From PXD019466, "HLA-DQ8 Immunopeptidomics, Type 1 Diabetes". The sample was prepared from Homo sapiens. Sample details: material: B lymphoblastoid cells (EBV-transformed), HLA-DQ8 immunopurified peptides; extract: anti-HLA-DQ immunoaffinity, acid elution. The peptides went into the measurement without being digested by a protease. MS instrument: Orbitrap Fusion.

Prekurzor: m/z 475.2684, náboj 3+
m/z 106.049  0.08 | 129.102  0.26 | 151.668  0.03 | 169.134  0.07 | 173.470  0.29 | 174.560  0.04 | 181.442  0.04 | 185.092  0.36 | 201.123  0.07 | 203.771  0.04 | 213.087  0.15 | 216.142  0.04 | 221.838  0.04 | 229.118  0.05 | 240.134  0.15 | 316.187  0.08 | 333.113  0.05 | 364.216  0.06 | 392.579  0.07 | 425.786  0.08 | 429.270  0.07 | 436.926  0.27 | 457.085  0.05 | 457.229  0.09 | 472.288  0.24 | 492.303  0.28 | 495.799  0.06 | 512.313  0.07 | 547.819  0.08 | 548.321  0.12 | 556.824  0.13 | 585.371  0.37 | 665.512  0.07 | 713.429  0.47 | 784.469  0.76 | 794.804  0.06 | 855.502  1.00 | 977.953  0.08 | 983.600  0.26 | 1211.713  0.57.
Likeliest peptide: DPVEKAAQLRPIS [almost certain, 99%]
Monoisotopic mass: 1422.7831 Da
Mass error: +0.2 ppm
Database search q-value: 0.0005
Protein: EF-hand calcium-binding domain-containing protein 14 (EFCAB14, O75071)
Protein positions: 417-429
Organism: Homo sapiens
Precursor neutral mass: 1422.783 Da
Fragment annotation: y8 (855.502), y7 (784.469), y11 (1211.713), y6 (713.429), y5 (585.371), a2 (185.092), y9^2+ (492.303), y12^3+ (436.926), y9 (983.600), y4 (472.288), b2 (213.087), y10^2+ (556.824), y1 (106.049), y10-H2O^2+ (547.819), y3 (316.187), y2-H2O (201.123), VE internal (229.118)